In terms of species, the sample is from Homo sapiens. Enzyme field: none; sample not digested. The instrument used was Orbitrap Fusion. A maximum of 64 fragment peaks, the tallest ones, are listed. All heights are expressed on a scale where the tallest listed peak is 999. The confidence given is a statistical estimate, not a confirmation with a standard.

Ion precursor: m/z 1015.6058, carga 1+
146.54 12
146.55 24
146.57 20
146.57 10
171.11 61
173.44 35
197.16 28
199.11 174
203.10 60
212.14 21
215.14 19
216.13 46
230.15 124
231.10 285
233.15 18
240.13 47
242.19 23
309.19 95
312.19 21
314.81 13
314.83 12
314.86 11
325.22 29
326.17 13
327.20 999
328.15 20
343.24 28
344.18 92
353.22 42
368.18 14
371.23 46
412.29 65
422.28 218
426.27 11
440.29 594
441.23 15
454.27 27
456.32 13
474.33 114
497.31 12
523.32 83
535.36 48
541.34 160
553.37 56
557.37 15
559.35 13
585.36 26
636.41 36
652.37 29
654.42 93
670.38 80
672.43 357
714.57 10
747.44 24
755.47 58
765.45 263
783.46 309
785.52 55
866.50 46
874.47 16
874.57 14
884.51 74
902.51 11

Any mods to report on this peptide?
No modification to report.

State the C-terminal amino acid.
Leucine or isoleucine, symbol L/I.

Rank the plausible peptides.
TEIPTKITI 0.99

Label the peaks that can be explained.
y2 233.15, y4 474.33, y6 672.43, y7 785.52, b2 231.10, b3 344.18, b4 441.23, b6 670.38, b7 783.46, b8 884.51, y2-H2O 215.14, y4-H2O 456.32, y5-H2O 557.37, y6-H2O 654.42, b6-H2O 652.37, b7-H2O 765.45, b8-H2O 866.50, a2 203.10, a7 755.47, int(PTK-H2O) 309.19, int(IPT) 312.19, int(TKI-H2O) 325.22, int(PTK) 327.20, int(TKI) 343.24, int(IPTK) 440.29, int(PTKIT) 541.34

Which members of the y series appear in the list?
y2, y4, y6 and y7.

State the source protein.
Inositol 1,4,5-trisphosphate-gated calcium channel ITPR2 (ITPR2, Q14571), residues 805 to 813.

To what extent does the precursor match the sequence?
The error is +2.4 ppm relative to the theoretical m/z of 1015.6034.

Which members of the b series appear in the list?
b2, b3, b4, b6, b7 and b8.